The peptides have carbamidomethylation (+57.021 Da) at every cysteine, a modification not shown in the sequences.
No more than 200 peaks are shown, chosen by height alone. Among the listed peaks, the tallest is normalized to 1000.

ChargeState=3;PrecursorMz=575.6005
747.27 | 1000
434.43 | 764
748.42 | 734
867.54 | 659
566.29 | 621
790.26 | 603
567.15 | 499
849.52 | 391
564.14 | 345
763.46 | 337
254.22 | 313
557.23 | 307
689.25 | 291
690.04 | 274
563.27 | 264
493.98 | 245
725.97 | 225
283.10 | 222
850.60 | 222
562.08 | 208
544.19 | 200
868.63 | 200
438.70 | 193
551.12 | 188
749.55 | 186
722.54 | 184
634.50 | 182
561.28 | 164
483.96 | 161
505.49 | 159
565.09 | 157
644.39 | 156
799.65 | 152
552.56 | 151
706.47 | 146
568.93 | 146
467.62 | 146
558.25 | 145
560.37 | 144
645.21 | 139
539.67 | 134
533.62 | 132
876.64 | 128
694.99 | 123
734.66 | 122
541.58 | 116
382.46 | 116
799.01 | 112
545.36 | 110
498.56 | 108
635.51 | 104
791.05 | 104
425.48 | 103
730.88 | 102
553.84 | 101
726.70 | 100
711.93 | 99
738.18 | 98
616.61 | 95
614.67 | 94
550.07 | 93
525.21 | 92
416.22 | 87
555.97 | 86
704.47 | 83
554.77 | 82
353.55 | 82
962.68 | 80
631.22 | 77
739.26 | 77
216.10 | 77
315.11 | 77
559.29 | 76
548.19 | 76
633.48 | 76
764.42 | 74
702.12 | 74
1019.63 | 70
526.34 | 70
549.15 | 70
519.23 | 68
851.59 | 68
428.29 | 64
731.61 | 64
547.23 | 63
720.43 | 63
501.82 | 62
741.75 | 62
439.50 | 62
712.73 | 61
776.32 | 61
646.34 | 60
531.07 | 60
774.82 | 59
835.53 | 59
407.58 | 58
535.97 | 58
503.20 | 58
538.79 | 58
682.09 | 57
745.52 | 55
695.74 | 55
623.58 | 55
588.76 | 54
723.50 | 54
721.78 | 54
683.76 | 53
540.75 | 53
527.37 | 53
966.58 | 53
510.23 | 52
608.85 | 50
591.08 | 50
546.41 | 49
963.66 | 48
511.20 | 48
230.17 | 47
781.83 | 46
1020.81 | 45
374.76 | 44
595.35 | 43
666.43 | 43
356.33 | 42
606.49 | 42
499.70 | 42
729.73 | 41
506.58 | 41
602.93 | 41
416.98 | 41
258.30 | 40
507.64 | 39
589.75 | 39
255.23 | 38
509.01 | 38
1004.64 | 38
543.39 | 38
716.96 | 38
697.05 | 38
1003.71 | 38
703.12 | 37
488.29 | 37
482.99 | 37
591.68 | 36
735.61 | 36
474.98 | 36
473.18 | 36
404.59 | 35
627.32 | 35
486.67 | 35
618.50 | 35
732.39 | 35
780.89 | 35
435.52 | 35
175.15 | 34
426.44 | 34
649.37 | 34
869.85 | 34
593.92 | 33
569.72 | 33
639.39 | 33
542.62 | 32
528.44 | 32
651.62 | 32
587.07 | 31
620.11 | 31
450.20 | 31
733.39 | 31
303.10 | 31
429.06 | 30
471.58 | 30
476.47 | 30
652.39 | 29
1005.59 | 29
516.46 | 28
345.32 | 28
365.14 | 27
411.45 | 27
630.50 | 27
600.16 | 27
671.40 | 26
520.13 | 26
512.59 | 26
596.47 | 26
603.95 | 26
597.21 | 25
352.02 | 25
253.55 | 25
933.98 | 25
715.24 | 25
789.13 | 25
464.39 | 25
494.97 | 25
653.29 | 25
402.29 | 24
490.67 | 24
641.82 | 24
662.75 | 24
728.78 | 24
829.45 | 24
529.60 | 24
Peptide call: SRGTCASEIGHMYQK
ID confidence: 99%
Modified residues: only the fixed ones | Calculated mass: 1723.7770 Da | Mass error: +1.5 ppm | Explained intensity: 14% | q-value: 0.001 | Species: Saccharomyces cerevisiae | Precursor neutral mass: 1723.780 Da | Stretches of unproven order: S1-T4, C5-A6, H11-M12
Marked peaks:
m/z 706.47: y5
m/z 763.46: y6
m/z 382.46: y6++
m/z 876.64: y7
m/z 402.29: b4
m/z 633.48: b6
m/z 720.43: b7
m/z 849.52: b8
m/z 425.48: b8++
m/z 962.68: b9
m/z 1019.63: b10
m/z 644.39: b12++
m/z 725.97: b13++
m/z 790.26: b14++
m/z 764.42: y6 isotope
m/z 850.60: b8 isotope
m/z 963.66: b9 isotope
m/z 1020.81: b10 isotope

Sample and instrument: Species: Saccharomyces cerevisiae. The digesting enzyme was trypsin. MS/MS acquired on LTQ Orbitrap. MS2 resolution: low (0.5 m/z tolerance).